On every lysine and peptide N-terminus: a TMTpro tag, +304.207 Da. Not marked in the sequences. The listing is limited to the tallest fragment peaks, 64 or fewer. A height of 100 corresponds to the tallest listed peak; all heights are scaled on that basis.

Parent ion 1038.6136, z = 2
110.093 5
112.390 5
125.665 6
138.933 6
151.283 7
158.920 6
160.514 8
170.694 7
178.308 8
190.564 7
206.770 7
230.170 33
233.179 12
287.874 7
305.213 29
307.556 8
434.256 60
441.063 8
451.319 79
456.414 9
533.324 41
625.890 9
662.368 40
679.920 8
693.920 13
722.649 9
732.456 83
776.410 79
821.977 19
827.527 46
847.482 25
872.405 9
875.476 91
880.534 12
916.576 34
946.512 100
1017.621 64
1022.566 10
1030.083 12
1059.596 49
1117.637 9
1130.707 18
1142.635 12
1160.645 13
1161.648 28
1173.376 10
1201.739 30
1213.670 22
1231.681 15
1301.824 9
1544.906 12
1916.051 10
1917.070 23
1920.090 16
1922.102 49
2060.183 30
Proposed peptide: EVENVAITALE[Dehydrated]GLK
Confidence: 0.85
Molecular formula: C81[13C]14H160N18[15N]4O28
Calculated monoisotopic mass: 2075.2124 Da
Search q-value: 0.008
From protein: Creatine kinase S-type, mitochondrial (Ckmt2, Q6P8J7)
Residues: 187-200
Organism: Mus musculus
Neutral mass: 2075.213 Da
Order not shown by the fragments: E11-L13
Peak identities:
946.512 b6
875.476 b5
732.456 y4
451.319 y1
776.410 b4
1017.621 y7
434.256 b1
1059.596 b7
827.527 y5-H2O
533.324 b2
662.368 b3
916.576 y6
1201.739 y9
305.213 tag ion
847.482 a5
1213.670 b9-H2O
1130.707 y8
1231.681 b9
1160.645 b8
1142.635 b8-H2O

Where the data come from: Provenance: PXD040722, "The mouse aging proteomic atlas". The sample comes from Mus musculus. The sample: strain: C57BL/6J; genotype: wild type; mixed in run: ages 6, 15, 24 and 30 months. The protein sample was treated with trypsin for digestion. Instrument for these spectra: Orbitrap Fusion Lumos.